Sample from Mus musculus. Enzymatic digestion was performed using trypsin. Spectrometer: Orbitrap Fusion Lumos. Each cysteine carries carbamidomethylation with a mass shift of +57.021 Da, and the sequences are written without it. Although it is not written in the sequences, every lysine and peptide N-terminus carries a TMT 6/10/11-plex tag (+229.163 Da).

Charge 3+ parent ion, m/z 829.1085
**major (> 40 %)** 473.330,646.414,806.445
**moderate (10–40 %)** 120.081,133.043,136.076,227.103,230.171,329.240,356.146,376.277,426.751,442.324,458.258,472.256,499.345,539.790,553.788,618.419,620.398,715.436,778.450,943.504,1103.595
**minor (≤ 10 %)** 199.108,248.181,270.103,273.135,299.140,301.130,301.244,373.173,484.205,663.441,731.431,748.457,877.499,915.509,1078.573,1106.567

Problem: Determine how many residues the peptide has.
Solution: Its length is 16 residues.

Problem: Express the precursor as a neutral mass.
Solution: Subtract 1.00728 from the m/z and multiply the result by 3: 2484.304 Da.

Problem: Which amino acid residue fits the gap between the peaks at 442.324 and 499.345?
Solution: Delta = 57.021; match: glycine (G) (residue mass 57.021).

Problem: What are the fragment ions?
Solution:
  376.277 y1
  473.330 y2
  620.398 y3
  748.457 y4
  877.499 y5
  1103.595 y7
  329.240 b1
  442.324 b2
  499.345 b3
  646.414 b4
  806.445 b5
  943.504 b6
  472.256 b6(2+)
  1106.567 b7
  553.788 b7(2+)
  731.431 y4-17
  301.244 a1
  618.419 a4
  778.450 a5
  915.509 a6
  1078.573 a7
  199.108 int(PE-28)
  227.103 int(PE)
  273.135 int(HY-28)
  301.130 int(HY)
  356.146 int(PEE)
  484.205 int(PEEQ)
  120.081 Imm-F
  133.043 Imm-C(cam)
  136.076 Imm-Y
  230.171 intact tag

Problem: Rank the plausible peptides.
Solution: VLGFCHYYLPEEQFPK (very strong)

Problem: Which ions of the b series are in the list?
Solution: b1, b2, b3, b4, b5, b6 and b7.

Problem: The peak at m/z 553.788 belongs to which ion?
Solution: The peak at m/z 553.788 is b7(2+): the first 7 residues (VLGFCHY), charge 2+.

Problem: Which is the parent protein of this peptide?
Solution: Sodium/potassium-transporting ATPase subunit alpha-3 (Atp1a3, Q6PIC6), residues 542 to 557.

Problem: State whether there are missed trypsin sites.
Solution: No missed sites.